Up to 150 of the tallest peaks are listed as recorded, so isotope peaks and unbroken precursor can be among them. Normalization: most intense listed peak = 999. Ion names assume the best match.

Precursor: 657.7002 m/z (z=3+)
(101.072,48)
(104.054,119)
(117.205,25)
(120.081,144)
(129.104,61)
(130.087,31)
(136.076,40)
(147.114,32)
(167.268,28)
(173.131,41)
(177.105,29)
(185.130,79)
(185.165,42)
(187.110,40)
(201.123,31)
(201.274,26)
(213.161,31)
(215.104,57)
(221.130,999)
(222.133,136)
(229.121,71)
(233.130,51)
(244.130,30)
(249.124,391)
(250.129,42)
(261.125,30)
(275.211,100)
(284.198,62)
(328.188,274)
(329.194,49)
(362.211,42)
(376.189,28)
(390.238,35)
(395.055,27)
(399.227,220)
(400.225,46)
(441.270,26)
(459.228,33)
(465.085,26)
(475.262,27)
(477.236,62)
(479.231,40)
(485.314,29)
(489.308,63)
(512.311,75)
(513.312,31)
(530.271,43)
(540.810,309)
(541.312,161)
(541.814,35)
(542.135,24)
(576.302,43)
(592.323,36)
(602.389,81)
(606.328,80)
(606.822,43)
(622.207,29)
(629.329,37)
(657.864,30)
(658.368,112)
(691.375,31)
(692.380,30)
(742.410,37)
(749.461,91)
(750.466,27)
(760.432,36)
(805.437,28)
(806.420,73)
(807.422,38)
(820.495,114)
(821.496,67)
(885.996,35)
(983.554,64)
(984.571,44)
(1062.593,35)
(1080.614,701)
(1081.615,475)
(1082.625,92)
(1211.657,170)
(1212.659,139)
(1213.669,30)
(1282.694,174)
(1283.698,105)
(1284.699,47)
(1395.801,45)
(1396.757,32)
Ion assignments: 147.114 -> y1 +K, 275.211 -> y2 +K, 390.238 -> y3 +D, 489.308 -> y4 +V, 602.389 -> y5 +I, 749.461 -> y6 +F, 820.495 -> y7 +A, 983.554 -> y8 +Y, 1080.614 -> y9 +P, 540.810 -> y9^2+, 1211.657 -> y10 +M, 606.328 -> y10^2+, 1282.694 -> y11 +A, 1395.801 -> y12 +L, 805.437 -> y14^2+ +DV, 249.124 -> b2 +TF, 362.211 -> b3 +L, 477.236 -> b4 +D, 576.302 -> b5 +V, 760.432 -> b7 +LA, 129.104 -> y1-18, 130.087 -> y1-17, 187.110 -> y3-17^2+, 1062.593 -> y9-18, 459.228 -> b4-18, 742.410 -> b7-18, 221.130 -> a2, 185.130 -> internal LA, 185.165 -> internal VL-28, 201.123 -> internal LD-28, 213.161 -> internal VL, 215.104 -> internal DV, 229.121 -> internal LD, 233.130 -> internal PY-28, 244.130 -> internal DK, 261.125 -> internal PY, 284.198 -> internal VLA, 328.188 -> internal LDV, 376.189 -> internal FLD, 399.227 -> internal DVLA, 441.270 -> internal LDVL, 479.231 -> internal PYAF, 104.054 -> immonium M, 120.081 -> immonium F, 136.076 -> immonium Y, 222.133 -> a2 iso1, 250.129 -> b2 iso1, 329.194 -> internal LDV iso1, 541.312 -> y9^2+ iso1, 541.814 -> y9^2+ iso2, 750.466 -> y6 iso1, 821.496 -> y7 iso1, 1081.615 -> y9 iso1, 1082.625 -> y9 iso2, 1212.659 -> y10 iso1, 1213.669 -> y10 iso2, 1283.698 -> y11 iso1, 1284.699 -> y11 iso2
Call: TFLDVLAMPYAFIVDKK (secure)
Chemical formula: C95H147N19O24S | Matched intensity: 86% | Source protein: Heme-binding protein A (DEACI_2838, A0A8S0Y3K4) | Neutral mass: 1970.079 Da

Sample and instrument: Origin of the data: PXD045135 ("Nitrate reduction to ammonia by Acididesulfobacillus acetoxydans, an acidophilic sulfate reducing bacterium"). The sample originates from Acididesulfobacillus acetoxydans. Cleaved with trypsin. Instrument: Orbitrap Exploris 480 (fragmentation by HCD).